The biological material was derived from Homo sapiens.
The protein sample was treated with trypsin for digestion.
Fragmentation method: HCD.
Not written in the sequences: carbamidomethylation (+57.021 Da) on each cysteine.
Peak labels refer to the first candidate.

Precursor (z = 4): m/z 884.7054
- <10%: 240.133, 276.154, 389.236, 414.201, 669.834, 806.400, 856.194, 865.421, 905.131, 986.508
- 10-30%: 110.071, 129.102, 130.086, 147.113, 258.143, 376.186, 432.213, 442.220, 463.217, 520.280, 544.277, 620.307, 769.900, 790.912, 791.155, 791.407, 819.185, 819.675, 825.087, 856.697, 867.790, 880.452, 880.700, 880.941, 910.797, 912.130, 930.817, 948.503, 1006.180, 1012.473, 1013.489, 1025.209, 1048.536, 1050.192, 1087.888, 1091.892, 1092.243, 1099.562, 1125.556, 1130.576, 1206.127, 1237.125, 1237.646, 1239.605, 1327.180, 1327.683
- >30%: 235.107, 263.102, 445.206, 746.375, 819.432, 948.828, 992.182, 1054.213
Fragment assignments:
147.113: y1 +K
276.154: y2 +E
389.236: y3 +L
520.280: y4 +M
746.375: y6 +PE
442.220: y7++ +H
1012.473: y8 +E
1125.556: y9 +L
1239.605: y10 +N
620.307: y10++
669.834: y11++ +V
1237.125: y22++
825.087: y22+++
867.790: y23+++ +K
910.797: y24+++ +E
948.503: y25+++ +L
992.182: y26+++ +M
1025.209: y27+++ +V
1054.213: y28+++ +S
790.912: y28++++
1091.892: y29+++ +L
819.185: y29++++
263.102: b2 +DF
376.186: b3 +L
463.217: b4 +S
806.400: b7 +VML
1099.562: b20++
1206.127: b22++ +VN
1327.180: b24++ +LE
930.817: b25+++ +H
1006.180: b27+++ +PE
1130.576: b30+++ +MLE
129.102: y1-H2O
130.086: y1-NH3
258.143: y2-H2O
865.421: y7-H2O
445.206: b4-H2O
544.277: b5-H2O
235.107: a2
880.452: precursor-NH3++++
110.071: imm(H)
819.432: y29++++ M+1
880.700: precursor-NH3++++ M+1
1327.683: b24++ M+1
Likeliest peptide: DFLSVMLEKGSLSAMRFLTAVNLEHPEMLEK (very high, 99%)
Modifications: none
Elemental formula: C157H255N39O47S3
Mass error: +0.0 ppm
Bond coverage: 18 of 30
Species: Homo sapiens
Observed mass: 3534.792 Da
Order taken from the database: D1-F2, G10-A20, P26-E27